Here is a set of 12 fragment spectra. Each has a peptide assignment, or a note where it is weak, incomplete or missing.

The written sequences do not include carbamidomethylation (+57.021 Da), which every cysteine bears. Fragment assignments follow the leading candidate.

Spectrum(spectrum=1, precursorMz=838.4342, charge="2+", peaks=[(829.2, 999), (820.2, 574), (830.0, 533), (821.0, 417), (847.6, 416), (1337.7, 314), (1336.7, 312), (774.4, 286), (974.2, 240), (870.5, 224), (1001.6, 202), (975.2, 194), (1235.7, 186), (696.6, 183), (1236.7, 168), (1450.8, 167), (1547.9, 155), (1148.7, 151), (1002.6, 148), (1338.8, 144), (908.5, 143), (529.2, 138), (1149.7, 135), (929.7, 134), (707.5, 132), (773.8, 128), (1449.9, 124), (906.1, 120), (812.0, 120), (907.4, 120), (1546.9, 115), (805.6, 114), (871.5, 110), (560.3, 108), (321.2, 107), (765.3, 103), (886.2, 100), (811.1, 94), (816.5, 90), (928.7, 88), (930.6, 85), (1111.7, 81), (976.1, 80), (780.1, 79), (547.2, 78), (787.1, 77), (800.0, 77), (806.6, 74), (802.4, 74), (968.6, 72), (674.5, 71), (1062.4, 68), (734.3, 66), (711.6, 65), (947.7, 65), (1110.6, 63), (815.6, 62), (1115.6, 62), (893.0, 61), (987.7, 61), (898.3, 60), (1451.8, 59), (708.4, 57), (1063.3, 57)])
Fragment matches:
  560.3 y5+
  707.5 y6+
  870.5 y7+
  1001.6 y8+
  1148.7 y9+
  1235.7 y10+
  1336.7 y11+
  1449.9 y12+
  1546.9 y13+
  674.5 b6+
  805.6 b7+
  968.6 b8+
  1115.6 b9+
  321.2 b3-H2O+
  829.2 precursor-H2O++
  708.4 y6+ isotope
  806.6 b7+ isotope
  871.5 y7+ isotope
  1002.6 y8+ isotope
  1149.7 y9+ isotope
  1236.7 y10+ isotope
  1337.7 y11+ isotope
Call: KPLTSFMYFSNAIR with an M+1 precursor
ID confidence: 99%
Other candidates: none

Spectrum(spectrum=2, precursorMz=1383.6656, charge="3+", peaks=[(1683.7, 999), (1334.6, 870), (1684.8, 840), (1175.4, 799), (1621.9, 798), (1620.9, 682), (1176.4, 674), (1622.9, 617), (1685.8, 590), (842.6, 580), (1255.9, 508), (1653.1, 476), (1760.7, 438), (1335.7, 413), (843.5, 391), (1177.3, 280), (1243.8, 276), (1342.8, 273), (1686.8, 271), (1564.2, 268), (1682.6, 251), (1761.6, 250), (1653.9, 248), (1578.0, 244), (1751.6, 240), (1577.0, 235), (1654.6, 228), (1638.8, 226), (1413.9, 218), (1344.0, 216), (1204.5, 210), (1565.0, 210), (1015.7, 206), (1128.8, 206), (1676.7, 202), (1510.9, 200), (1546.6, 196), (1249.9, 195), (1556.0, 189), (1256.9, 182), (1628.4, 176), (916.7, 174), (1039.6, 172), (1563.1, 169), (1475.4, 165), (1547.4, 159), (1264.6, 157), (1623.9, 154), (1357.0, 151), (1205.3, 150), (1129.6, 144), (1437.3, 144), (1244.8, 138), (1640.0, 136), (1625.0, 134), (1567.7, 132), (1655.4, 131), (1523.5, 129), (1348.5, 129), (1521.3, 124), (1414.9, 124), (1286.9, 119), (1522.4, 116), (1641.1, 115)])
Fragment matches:
  916.7 y9+
  1015.7 y10+
  1128.8 y11+
  1243.8 y12+
  1342.8 y13+
  1413.9 y14+
  1577.0 y15+
  1255.9 y23++
  1556.0 y28++
  1760.7 y32++
  1039.6 b9+
  1638.8 b14+
  1567.7 b27++
  1620.9 b14-H2O+
  1129.6 y11+ isotope
  1244.8 y12+ isotope
  1414.9 y14+ isotope
  1578.0 y15+ isotope
  1640.0 b14+ isotope
Call: CILNKPTPDQKVEDGEFEEN[+0.9840]EVYAVDIVVSSGEGKPR
ID confidence: 40%
Other candidates: CILNKPTPDQKVEDGEFEENEVYAVDIVVSSGEGKPR with an M+1 precursor (confidence 25%); CILNKPTPDQ[+0.9840]KVEDGEFEENEVYAVDIVVSSGEGKPR (confidence 10%)

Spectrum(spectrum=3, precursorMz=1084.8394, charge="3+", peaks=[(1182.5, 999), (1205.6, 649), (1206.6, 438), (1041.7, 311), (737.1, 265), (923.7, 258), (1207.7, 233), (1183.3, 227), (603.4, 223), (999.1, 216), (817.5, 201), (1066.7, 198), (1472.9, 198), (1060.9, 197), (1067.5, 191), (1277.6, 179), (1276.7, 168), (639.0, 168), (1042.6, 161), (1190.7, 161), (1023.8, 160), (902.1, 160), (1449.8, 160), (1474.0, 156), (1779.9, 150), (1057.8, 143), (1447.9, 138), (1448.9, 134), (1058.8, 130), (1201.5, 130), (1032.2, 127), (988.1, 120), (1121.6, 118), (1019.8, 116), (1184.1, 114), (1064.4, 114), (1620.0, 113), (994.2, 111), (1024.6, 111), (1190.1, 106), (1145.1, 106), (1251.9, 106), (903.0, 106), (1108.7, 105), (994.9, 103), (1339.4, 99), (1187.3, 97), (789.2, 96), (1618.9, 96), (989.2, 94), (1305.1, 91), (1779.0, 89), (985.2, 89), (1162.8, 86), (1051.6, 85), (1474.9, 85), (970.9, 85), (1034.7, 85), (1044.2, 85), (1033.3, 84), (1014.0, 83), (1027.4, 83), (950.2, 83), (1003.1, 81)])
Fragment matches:
  1051.6 y8+
  1108.7 y9+
  1205.6 y10+
  603.4 y10++
  1276.7 y11+
  639.0 y11++
  1472.9 y13+
  737.1 y13++
  902.1 y16++
  1618.9 b16+
  1779.0 b17+
  988.1 b19++
  1023.8 b20++
  1206.6 y10+ isotope
  1474.0 y13+ isotope
  1620.0 b16+ isotope
Call: MSGPAAWLDGVSYIGLCPVAPGSSYQYEFK with an M+2 precursor
ID confidence: 60%
Other candidates: none

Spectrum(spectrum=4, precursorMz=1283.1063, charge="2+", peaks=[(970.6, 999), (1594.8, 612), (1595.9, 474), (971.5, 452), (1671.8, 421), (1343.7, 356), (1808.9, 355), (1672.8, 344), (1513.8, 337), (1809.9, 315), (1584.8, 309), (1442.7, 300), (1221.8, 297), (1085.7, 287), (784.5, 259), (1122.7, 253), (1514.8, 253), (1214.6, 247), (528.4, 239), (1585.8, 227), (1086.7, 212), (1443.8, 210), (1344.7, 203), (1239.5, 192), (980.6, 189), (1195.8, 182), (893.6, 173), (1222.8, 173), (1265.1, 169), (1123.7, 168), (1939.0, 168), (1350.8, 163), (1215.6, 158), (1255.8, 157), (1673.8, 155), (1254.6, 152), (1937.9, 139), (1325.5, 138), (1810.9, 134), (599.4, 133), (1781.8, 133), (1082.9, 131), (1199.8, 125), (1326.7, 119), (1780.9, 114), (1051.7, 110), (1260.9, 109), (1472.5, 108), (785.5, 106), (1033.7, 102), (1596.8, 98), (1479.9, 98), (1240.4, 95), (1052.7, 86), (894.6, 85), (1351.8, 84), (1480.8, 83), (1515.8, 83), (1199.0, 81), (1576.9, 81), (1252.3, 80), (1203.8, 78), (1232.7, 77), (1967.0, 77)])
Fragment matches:
  528.4 y6+
  599.4 y7+
  784.5 y10+
  970.6 y12+
  1085.7 y13+
  1214.6 y14+
  1343.7 y15+
  1442.7 y16+
  1513.8 y17+
  1584.8 y18+
  1671.8 y19+
  1808.9 y20+
  1937.9 y21+
  1082.9 y23++
  893.6 b8+
  980.6 b9+
  1051.7 b10+
  1122.7 b11+
  1221.8 b12+
  1350.8 b13+
  1479.9 b14+
  1594.8 b15+
  1780.9 b17+
  1195.8 b26++
  1033.7 b10-H2O+
  1203.8 b12-H2O+
  1576.9 b15-H2O+
  785.5 y10+ isotope
  894.6 b8+ isotope
  971.5 y12+ isotope
  1052.7 b10+ isotope
  1086.7 y13+ isotope
  1123.7 b11+ isotope
  1215.6 y14+ isotope
  1222.8 b12+ isotope
  1344.7 y15+ isotope
  1351.8 b13+ isotope
  1443.8 y16+ isotope
  1480.8 b14+ isotope
  1514.8 y17+ isotope
  1585.8 y18+ isotope
  1595.9 b15+ isotope
  1672.8 y19+ isotope
  1781.8 b17+ isotope
  1809.9 y20+ isotope
  1939.0 y21+ isotope
Call: TGLELLEHSAAVEEDGEGGAAPAAGGR with an M+1 precursor
ID confidence: 99%
Other candidates: none

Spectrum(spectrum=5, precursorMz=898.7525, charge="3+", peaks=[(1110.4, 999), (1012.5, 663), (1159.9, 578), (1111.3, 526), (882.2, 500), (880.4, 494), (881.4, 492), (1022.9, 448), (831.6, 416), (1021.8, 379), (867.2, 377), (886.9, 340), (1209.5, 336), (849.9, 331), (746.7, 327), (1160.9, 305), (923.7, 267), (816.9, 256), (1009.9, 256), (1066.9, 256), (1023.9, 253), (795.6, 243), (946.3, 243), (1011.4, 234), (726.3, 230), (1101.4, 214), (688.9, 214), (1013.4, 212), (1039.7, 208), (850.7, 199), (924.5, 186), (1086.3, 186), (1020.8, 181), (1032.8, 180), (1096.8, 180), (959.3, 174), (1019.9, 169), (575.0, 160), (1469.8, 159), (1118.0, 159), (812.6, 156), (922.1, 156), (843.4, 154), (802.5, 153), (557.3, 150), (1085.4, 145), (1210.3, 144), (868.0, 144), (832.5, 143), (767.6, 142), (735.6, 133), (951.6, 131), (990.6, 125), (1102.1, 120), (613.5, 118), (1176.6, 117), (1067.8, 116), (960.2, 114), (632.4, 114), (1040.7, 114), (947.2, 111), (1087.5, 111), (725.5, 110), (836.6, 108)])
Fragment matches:
  575.0 y10++
  688.9 y12++
  746.7 y13++
  831.6 y15++
  867.2 y16++
  923.7 y17++
  959.3 y18++
  1009.9 y19++
  1066.9 y20++
  1110.4 y21++
  1159.9 y22++
  1209.5 y23++
  886.9 b17++
Call: EFVVSNTALAAVDPMPESDFHSAMK with an M+1 precursor
ID confidence: 70%
Other candidates: EFVVSN[+0.9840]TALAAVDPMPESDFHSAMK (confidence 30%)
Deamidation and a 13C precursor both add about 1 Da.

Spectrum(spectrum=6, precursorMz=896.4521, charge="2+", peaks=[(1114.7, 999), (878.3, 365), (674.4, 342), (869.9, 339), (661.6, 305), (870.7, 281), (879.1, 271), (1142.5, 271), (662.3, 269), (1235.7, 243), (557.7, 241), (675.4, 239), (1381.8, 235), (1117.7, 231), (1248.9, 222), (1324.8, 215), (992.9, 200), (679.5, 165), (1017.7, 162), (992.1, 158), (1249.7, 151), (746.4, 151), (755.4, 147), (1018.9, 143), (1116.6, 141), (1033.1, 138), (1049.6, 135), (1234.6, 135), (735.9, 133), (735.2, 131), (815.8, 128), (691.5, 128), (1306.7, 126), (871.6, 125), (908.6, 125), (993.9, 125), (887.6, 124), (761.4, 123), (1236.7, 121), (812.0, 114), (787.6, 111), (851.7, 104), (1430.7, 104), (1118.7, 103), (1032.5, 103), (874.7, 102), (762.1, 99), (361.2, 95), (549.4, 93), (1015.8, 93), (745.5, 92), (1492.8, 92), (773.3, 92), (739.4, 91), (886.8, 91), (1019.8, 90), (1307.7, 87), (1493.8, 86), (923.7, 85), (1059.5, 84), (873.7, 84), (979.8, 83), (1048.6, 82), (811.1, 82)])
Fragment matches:
  361.2 y2+
  674.4 y5+
  773.3 y6+
  1048.6 y8+
  1234.6 y10+
  746.4 y12++
  1017.7 b9+
  1116.6 b10+
  755.4 y6-H2O+
  886.8 precursor-H2O++
Call: KGIWAGEFQVPSEWR with an M+2 precursor
ID confidence: 70%
Other candidates: KGIWAGEFQ[+0.9840]VPSEWR with an M+1 precursor (confidence 10%)
Deamidation and a 13C precursor both add about 1 Da.

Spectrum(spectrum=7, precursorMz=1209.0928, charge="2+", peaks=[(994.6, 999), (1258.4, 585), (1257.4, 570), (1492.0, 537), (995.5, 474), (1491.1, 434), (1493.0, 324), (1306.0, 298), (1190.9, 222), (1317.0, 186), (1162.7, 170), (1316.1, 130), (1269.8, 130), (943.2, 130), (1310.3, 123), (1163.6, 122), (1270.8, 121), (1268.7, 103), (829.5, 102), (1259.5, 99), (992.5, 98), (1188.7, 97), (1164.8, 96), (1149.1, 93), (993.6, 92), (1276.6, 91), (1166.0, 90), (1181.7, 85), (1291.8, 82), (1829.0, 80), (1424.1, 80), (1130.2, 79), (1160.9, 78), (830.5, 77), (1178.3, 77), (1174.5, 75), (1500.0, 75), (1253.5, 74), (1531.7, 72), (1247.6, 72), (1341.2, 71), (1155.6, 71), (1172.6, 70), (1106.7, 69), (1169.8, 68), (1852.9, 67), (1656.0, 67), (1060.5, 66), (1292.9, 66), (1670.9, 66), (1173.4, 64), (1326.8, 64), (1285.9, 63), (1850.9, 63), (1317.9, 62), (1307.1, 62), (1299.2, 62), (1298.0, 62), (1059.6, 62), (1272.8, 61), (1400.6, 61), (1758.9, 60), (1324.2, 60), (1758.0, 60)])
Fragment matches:
  1758.0 y18+
  1172.6 y26++
  829.5 b12+
  1258.4 b17+
  1259.5 b17+ isotope
  1758.9 y18+ isotope
Call: AAAGSADGGGGGGDGSLALWAMPKGKR with an M+2 precursor
ID confidence: 45%
Other candidates: RTSVRVAASAEEPAASSSSSPDVR (confidence 5%)
Different peptides fit this precursor.

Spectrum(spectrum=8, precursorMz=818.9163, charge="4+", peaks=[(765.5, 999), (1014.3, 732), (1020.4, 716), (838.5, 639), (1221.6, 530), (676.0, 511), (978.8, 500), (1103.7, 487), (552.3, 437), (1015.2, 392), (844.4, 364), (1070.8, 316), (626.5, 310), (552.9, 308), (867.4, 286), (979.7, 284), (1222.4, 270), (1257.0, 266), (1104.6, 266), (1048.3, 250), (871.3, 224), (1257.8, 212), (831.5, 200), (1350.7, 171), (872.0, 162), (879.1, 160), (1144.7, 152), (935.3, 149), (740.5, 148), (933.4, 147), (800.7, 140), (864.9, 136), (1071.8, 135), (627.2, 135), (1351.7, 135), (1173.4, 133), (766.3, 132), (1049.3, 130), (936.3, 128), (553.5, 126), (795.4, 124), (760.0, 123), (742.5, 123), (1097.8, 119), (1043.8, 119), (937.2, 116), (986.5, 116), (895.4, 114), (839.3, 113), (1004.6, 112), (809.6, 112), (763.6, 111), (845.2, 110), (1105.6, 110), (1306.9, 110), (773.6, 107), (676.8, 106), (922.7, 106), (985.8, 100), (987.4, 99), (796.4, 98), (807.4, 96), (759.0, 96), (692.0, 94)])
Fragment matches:
  895.4 y7+
  935.3 y16++
  978.8 y17++
  1014.3 y18++
  1070.8 y19++
  1221.6 y22++
  1257.0 y23++
  838.5 y23+++
  831.5 b8+
  760.0 b15++
Call: TITCNAVAPGFIASDMTAAIDKKYEETILK with an M+1 precursor
ID confidence: 80%
Other candidates: none

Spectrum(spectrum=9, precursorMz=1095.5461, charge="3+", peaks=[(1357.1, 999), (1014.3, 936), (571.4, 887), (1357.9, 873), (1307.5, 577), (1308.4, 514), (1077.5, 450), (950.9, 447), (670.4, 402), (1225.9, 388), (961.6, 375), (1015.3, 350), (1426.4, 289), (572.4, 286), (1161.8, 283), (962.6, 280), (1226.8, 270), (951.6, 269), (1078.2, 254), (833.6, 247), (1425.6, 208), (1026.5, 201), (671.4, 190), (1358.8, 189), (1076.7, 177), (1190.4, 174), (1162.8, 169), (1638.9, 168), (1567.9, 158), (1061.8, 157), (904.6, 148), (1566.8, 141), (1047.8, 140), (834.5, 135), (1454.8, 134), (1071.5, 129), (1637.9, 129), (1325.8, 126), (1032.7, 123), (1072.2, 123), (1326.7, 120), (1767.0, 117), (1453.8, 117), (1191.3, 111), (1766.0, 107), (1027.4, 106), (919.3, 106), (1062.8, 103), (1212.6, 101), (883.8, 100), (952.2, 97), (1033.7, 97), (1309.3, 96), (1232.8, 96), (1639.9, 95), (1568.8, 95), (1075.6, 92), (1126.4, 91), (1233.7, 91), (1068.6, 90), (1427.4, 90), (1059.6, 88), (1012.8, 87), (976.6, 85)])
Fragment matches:
  670.4 y6+
  833.6 y7+
  904.6 y8+
  961.6 y9+
  1032.7 y10+
  1232.8 y12+
  950.9 y20++
  1212.6 b12+
  1325.8 b13+
  1453.8 b15+
  1566.8 b16+
  1637.9 b17+
  1766.0 b19+
  883.8 b19++
  919.3 b20++
  976.6 b21++
  1026.5 b22++
  1061.8 b23++
  1126.4 b24++
  1190.4 b26++
  1225.9 b27++
  1307.5 b28++
  1076.7 y23-H2O++
  571.4 y5+ or b6+
  1161.8 b25++ or y11+
  1357.1 y28++ or b29++
  671.4 y6+ isotope
  834.5 y7+ isotope
  962.6 y9+ isotope
  1033.7 y10+ isotope
  1233.7 y12+ isotope
  1326.7 b13+ isotope
  1767.0 b19+ isotope
Call: MAGPDVGDQLEVLGALAGAADVAEAGAYVPLADR with an M+2 precursor
ID confidence: 85%
Other candidates: MAGPDVGDQ[+0.9840]LEVLGALAGAADVAEAGAYVPLADR with an M+1 precursor (confidence 5%)
Deamidation and a 13C precursor both add about 1 Da.

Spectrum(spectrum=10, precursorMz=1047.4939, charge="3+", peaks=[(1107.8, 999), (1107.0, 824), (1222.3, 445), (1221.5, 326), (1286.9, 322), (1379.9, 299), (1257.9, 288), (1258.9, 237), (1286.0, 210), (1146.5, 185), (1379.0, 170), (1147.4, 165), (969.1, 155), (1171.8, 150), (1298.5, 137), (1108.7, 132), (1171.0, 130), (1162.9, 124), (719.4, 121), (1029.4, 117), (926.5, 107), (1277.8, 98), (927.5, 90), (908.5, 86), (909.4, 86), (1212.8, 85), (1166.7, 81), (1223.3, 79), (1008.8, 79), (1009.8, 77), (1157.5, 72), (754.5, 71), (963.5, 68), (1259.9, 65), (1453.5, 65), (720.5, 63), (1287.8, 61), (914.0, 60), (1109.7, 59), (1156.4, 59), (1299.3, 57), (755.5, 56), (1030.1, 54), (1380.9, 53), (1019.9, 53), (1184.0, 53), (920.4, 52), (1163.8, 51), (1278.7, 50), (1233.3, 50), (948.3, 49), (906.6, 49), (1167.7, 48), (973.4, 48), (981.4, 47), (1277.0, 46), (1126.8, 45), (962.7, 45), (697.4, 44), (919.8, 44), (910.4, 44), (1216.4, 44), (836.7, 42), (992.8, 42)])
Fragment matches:
  754.5 y7+
  1166.7 y11+
  1008.8 y19++
  1107.0 y21++
  1171.0 y22++
  1286.0 y24++
  1379.0 y25++
  926.5 b7+
  908.5 b7-H2O+
  909.4 b7-NH3+ or y17++
  1221.5 y23++ or b22++
  1167.7 y11+ isotope
Call: YAFWETQPVAQFTEGSEPAEDGPIDKPK with an M+3 precursor
ID confidence: 45%
Other candidates: YAFWETQPVAQ[+0.9840]FTEGSEPAEDGPIDKPK with an M+2 precursor (confidence 35%); YAFWETQ[+0.9840]PVAQFTEGSEPAEDGPIDKPK with an M+2 precursor (confidence 10%)
Deamidation and a 13C precursor both add about 1 Da.

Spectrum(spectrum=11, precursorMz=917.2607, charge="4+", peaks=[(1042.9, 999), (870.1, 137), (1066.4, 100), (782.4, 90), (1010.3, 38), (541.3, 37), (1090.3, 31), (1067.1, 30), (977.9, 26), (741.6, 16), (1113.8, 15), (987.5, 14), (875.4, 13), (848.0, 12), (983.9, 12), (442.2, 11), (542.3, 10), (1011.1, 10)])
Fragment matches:
  870.1 y8+
  977.9 y29+++
  1010.3 y30+++
  1066.4 y32+++
  541.3 b6+
  542.3 b6+ isotope
Call: VVEAAAPPPPPVPKPAPPPPAPKPAVPEVDPAVELAR with an M+1 precursor
ID confidence: 60%
Other candidates: none

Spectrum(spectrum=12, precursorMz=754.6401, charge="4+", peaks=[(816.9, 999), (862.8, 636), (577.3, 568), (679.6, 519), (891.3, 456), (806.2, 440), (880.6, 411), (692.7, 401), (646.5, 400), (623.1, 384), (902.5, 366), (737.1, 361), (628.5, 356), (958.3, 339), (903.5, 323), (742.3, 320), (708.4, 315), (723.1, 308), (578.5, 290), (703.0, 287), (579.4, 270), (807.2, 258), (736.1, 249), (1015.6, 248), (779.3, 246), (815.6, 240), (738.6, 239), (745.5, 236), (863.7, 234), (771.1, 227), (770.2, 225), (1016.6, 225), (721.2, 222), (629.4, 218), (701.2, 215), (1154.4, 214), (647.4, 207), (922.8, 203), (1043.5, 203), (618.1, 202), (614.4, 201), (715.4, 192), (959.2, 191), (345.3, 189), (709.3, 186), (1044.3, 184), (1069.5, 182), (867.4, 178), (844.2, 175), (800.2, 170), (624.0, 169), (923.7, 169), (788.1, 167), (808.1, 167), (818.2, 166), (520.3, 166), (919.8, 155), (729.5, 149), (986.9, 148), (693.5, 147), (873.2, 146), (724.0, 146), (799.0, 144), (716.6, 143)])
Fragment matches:
  577.3 y5+
  708.4 y6+
  779.3 y7+
  646.5 y13++
  703.0 y14++
  738.6 y15++
  788.1 y16++
  816.9 y17++
  880.6 y18++
  628.5 b13++
  692.7 b14++
  721.2 b15++
  806.2 b17++
  862.8 b18++
  891.3 b19++
  919.8 b20++
  1154.4 b25++
  520.3 y4+ or b5+
  709.3 y6+ isotope
Call: YLEGGAKPVVAAVQGVALGGGLEVAMGCNAR with an M+1 precursor
ID confidence: 98%
Other candidates: none

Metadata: Sampled organism(s): Chlamydomonas reinhardtii. Sample details: run type: fraction series; strain: UTEX 2337 (cell wall-less); material: whole cells; extract: nuclear extract (CelLytic PN kit); method: size exclusion fractionation (BioSep-SEC-s4000), Orbitrap Fusion; fraction: 34. The protease used was trypsin. MS2 resolution: low (0.5 m/z tolerance).